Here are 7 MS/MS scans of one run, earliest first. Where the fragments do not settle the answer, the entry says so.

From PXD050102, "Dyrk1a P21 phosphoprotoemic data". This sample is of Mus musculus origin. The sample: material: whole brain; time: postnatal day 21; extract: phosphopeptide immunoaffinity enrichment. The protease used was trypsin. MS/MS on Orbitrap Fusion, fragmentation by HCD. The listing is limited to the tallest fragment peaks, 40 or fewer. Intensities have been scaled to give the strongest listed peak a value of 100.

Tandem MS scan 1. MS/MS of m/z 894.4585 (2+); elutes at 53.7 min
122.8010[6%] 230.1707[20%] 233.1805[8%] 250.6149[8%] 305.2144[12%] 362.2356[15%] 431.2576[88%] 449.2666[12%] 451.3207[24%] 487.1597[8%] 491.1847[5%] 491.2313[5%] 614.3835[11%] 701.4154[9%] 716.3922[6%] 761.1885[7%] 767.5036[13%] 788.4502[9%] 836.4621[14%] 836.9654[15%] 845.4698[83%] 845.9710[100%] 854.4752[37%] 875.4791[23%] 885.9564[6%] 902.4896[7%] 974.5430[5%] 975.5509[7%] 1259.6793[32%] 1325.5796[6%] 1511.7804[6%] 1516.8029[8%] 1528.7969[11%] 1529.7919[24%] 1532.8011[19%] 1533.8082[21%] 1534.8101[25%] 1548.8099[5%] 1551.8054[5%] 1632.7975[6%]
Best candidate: (tmtpro)-GS(ph)PSTVSSSYK(tmtpro) (prob. 95%)
Mods: a TMTpro tag on the N-terminus, phosphorylation on S2 and a TMTpro tag on K11; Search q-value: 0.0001; Neutral mass: 1786.902 Da
Labelled peaks: 305.2144 is cleaved tag, 362.2356 is b1, 431.2576 is b2-H3PO4, 451.3207 is y1, 614.3835 is y2, 701.4154 is y3, 716.3922 is b5-H3PO4, 788.4502 is y4, 845.4698 is prec-H3PO4^2, 845.9710 is prec-H3PO4^2 iso1, 875.4791 is y5, 902.4896 is b7-H3PO4, 974.5430 is y6, 1259.6793 is y9

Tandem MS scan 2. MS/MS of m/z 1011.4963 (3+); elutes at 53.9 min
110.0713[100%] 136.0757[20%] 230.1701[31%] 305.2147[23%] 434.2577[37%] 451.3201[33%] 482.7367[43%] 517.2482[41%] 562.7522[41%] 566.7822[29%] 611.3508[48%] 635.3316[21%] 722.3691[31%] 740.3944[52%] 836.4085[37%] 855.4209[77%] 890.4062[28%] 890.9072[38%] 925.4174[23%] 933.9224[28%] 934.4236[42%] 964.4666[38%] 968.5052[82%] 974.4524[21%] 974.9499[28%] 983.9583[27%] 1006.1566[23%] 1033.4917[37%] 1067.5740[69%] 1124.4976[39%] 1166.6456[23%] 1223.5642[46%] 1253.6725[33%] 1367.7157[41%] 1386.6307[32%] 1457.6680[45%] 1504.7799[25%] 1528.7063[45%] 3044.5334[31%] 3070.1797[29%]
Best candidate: (tmtpro)-ESNSNQC(cam)VYAAHNSVVIDEC(cam)K(tmtpro) (prob. 99%)
Mods: a TMTpro tag on the N-terminus, carbamidomethylation on C7, carbamidomethylation on C20 and a TMTpro tag on K21; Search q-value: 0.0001; Neutral mass: 3031.467 Da
Labelled peaks: 110.0713 is imm H, 136.0757 is imm Y, 305.2147 is cleaved tag, 434.2577 is b1, 451.3201 is y1, 611.3508 is y2, 635.3316 is b3, 722.3691 is b4, 740.3944 is y3, 836.4085 is b5, 855.4209 is y4, 890.4062 is b13^2, 890.9072 is b13^2 iso1, 925.4174 is b14-NH3^2, 933.9224 is b14^2, 934.4236 is b14^2 iso1, 964.4666 is b6, 968.5052 is y5, 974.4524 is b15-H2O^2, 974.9499 is b15-NH3^2, 1067.5740 is y6, 1124.4976 is b7, 1166.6456 is y7, 1223.5642 is b8, 1253.6725 is y8, 1367.7157 is y9, 1386.6307 is b9, 1457.6680 is b10, 1504.7799 is y10, 1528.7063 is b11

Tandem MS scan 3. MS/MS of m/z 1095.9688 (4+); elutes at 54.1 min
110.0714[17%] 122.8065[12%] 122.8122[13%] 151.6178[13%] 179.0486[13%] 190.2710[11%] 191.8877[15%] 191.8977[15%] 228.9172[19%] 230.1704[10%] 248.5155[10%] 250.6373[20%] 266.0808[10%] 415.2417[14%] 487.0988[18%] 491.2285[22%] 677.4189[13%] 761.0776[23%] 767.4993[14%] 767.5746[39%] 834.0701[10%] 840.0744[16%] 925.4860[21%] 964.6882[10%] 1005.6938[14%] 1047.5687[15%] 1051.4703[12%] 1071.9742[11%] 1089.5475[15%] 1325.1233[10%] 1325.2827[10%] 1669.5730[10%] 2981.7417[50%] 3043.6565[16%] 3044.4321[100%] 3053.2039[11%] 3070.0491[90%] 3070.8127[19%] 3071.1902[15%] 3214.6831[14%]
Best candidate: (tmtpro)-TASLTSASSVDGSRPQPC(cam)AHSDS(ph)SEGM(ox)GQVNHTM(ox)EVSC(cam) (prob. 15%); (tmtpro)-TASLTSASSVDGSRPQPC(cam)AHSDSS(ph)EGM(ox)GQVNHTM(ox)EVSC(cam) (prob. 15%); (tmtpro)-TASLTSASSVDGSRPQPC(cam)AHS(ph)DSSEGM(ox)GQVNHTM(ox)EVSC(cam) (prob. 15%); (tmtpro)-TASLTSASSVDGSRPQPC(cam)AHSDSSEGM(ox)GQVNHT(ph)M(ox)EVSC(cam) (prob. 10%)
The site of the modification is ambiguous.
Neutral mass: 4379.846 Da
Labelled peaks (top candidate): 110.0714 is imm H, 179.0486 is y1, 266.0808 is y2, 677.4189 is b4, 925.4860 is b16^2, 1089.5475 is b19^2

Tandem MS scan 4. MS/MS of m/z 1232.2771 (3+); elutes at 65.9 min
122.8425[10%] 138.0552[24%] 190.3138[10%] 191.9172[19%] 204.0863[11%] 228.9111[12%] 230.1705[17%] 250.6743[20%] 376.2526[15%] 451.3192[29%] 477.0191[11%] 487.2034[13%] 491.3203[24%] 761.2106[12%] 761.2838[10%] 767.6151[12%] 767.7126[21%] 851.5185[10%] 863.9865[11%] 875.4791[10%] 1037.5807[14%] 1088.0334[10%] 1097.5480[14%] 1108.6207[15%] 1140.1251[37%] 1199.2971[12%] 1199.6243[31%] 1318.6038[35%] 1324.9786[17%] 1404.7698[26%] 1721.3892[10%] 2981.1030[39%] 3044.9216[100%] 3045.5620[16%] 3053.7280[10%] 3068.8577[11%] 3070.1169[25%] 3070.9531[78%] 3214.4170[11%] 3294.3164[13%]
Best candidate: (tmtpro)-AEGAGT(ph)EEEGTPK(tmtpro)ESEPQAAADATEVK(tmtpro) (prob. 50%); (tmtpro)-AEGAGTEEEGT(ph)PK(tmtpro)ESEPQAAADATEVK(tmtpro) (prob. 40%)
The site of the modification is ambiguous.
Neutral mass: 3693.809 Da
Labelled peaks (top candidate): 376.2526 is b1, 451.3192 is y1, 851.5185 is y5, 875.4791 is int PK(tmtpro)ESE, 1037.5807 is y7, 1108.6207 is y8, 1140.1251 is y16^2, 1199.6243 is prec-H3PO4^3, 1318.6038 is b11-H3PO4, 1404.7698 is y11

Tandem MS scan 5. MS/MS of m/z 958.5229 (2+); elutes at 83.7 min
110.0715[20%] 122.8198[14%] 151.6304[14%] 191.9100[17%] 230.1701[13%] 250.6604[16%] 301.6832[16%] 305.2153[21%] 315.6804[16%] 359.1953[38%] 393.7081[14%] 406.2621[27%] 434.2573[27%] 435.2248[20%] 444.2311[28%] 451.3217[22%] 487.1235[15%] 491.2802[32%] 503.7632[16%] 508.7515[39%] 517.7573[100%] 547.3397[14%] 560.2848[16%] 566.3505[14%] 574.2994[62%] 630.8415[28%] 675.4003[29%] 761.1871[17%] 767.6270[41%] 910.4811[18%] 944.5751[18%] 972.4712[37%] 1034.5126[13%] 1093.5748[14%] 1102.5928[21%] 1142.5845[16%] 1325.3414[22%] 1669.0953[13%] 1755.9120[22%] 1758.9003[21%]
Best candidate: (tmtpro)-ELQVGIPVTDEAGQR (prob. 90%)
Mods: a TMTpro tag on the N-terminus; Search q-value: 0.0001; Neutral mass: 1915.031 Da
Labelled peaks: 305.2153 is cleaved tag, 406.2621 is a1, 434.2573 is b1, 547.3397 is b2, 560.2848 is y5, 675.4003 is b3, 944.5751 is b6, 972.4712 is y9, 1142.5845 is y11

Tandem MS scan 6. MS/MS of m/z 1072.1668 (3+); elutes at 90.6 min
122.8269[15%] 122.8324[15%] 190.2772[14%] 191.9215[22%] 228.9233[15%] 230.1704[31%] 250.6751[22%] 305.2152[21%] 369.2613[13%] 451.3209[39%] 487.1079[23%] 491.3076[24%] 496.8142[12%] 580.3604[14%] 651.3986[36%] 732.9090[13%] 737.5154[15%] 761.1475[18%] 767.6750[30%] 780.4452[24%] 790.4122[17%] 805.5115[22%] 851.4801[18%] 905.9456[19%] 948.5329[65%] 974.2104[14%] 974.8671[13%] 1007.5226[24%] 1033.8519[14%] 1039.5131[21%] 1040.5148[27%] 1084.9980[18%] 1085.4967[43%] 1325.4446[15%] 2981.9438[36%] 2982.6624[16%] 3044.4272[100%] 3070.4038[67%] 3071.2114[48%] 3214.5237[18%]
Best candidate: (tmtpro)-K(tmtpro)WS(ph)LEDDDDDEDDPAEAEK(tmtpro) (prob. 99%)
Mods: a TMTpro tag on the N-terminus, a TMTpro tag on K1, phosphorylation on S3 and a TMTpro tag on K19; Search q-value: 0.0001; Neutral mass: 3213.479 Da
Labelled peaks: 305.2152 is cleaved tag, 369.2613 is b1^2, 451.3209 is y1, 496.8142 is b3-H3PO4^2, 580.3604 is y2, 651.3986 is y3, 732.9090 is b7-H3PO4^2, 737.5154 is b1, 780.4452 is y4, 790.4122 is b8-H3PO4^2, 851.4801 is y5, 948.5329 is y6, 1039.5131 is prec-H3PO4^3, 1084.9980 is b13-H3PO4^2, 1085.4967 is b13-H3PO4^2 iso1

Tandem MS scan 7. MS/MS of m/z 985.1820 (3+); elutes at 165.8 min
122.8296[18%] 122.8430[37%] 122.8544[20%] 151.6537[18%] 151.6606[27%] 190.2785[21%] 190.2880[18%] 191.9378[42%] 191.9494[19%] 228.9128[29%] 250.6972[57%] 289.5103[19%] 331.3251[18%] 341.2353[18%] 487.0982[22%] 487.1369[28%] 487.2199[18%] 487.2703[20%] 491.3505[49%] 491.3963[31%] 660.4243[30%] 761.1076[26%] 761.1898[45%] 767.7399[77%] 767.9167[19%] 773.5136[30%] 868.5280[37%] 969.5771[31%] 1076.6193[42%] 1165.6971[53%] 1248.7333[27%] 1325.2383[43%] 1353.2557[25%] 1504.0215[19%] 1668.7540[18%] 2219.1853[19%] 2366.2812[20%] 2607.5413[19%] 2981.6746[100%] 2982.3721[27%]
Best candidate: (tmtpro)-ELILSSEPS(ph)PAVT(ph)PVTPTTLIAPR (prob. 85%)
Mods: a TMTpro tag on the N-terminus, phosphorylation on S9 and phosphorylation on T13; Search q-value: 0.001; Neutral mass: 2952.524 Da
Labelled peaks: 660.4243 is b3, 773.5136 is b4, 868.5280 is y8, 969.5771 is y9, 1076.6193 is b7, 1165.6971 is y11, 1248.7333 is y12-H3PO4